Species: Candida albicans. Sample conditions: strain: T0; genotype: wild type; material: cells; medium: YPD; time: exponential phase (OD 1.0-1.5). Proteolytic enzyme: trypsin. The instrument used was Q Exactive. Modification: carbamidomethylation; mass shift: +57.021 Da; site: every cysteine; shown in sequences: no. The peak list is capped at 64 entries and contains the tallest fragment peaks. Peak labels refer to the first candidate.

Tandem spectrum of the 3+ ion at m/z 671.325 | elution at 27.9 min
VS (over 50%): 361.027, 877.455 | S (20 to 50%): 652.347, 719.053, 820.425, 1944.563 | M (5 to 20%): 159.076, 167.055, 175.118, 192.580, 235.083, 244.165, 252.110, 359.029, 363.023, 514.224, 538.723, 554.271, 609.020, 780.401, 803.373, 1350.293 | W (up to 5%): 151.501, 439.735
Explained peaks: 175.12 = y1; 652.35 = y6; 780.40 = y7; 877.46 = y8; 252.11 = b2; 235.08 = b2-17; 159.08 = int TG
Suggested sequence: NHYTGKYDGVPQTAAAYR (0.90)
Elemental formula: C89H130N26O28
Share of listed intensity explained: 42%
Bond coverage: 5 of 17
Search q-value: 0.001
From protein: Aconitate hydratase, mitochondrial (ACO1, P82611)
Protein's organism: Candida albicans
Precursor neutral mass: 2010.953 Da